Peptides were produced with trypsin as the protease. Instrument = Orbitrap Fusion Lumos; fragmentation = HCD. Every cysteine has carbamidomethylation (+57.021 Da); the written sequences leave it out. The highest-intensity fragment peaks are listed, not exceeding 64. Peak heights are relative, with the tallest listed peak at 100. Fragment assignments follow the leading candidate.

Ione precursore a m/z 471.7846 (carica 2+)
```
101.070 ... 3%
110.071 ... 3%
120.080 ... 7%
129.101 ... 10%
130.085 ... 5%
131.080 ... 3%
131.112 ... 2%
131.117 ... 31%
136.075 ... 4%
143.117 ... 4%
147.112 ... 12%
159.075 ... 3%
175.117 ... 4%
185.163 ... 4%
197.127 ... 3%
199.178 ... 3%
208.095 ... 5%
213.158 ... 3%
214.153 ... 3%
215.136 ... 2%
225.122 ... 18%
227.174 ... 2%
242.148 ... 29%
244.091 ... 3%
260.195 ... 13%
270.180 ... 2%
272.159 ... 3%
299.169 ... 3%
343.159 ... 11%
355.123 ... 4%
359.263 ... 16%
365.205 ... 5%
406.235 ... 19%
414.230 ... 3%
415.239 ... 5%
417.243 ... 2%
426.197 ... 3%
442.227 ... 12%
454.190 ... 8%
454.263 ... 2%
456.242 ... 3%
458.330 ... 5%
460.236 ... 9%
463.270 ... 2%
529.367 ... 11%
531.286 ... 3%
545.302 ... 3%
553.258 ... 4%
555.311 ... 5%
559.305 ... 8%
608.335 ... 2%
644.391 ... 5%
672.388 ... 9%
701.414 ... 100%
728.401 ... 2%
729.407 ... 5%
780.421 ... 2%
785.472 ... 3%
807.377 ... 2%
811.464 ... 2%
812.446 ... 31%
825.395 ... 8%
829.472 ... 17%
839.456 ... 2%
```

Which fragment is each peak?
147.112 y1, 260.195 y2, 359.263 y3, 458.330 y4, 529.367 y5, 644.391 y6, 701.414 y7, 829.472 y8, 415.239 y8^2, 242.148 b2, 299.169 b3, 129.101 y1-18, 130.085 y1-17, 811.464 y8-18, 812.446 y8-17, 406.235 y8-18^2, 225.122 b2-17, 214.153 a2, 463.270 precursor-17^2, 185.163 internal VL-28, 213.158 internal VL, 244.091 internal GDA, 270.180 internal AVV, 343.159 internal GDAV, 101.070 Q immonium

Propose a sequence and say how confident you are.
LQGDAVVLK
Reliability: 99%
Other contenders: none found
Another precursor seems to contribute: SAILVPSEK (2+, m/z 472.28): 159.075 b2, 272.159 b3, 460.236 y4, 559.305 y5, 672.388 y6, 785.472 y7